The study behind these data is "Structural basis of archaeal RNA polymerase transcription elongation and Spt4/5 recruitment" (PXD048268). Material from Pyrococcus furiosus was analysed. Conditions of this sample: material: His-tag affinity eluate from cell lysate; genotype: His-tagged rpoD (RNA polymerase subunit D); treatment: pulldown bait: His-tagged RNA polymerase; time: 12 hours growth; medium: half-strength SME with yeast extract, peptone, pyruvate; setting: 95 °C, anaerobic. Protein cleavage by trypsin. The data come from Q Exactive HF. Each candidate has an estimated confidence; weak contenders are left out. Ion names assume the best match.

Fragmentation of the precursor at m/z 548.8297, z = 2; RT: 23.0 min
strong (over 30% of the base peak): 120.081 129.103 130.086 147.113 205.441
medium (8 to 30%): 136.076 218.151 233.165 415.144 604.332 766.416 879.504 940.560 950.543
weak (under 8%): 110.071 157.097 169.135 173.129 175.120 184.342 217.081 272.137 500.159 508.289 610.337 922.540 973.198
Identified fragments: y1+ (147.11); y2+ (218.15); y8+ (940.56); b2+ (157.10); b7+ (766.42); b8+ (879.50); b9+ (950.54); y1-NH3+ (130.09); y8-H2O+ (922.54); a2+ (129.10)
Likeliest peptide: GVNIRPELAK 90%
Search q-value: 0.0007
Source protein: Endonuclease IV (PF0258, Q8U437)
Organism: Pyrococcus furiosus
Measured neutral mass: 1095.645 Da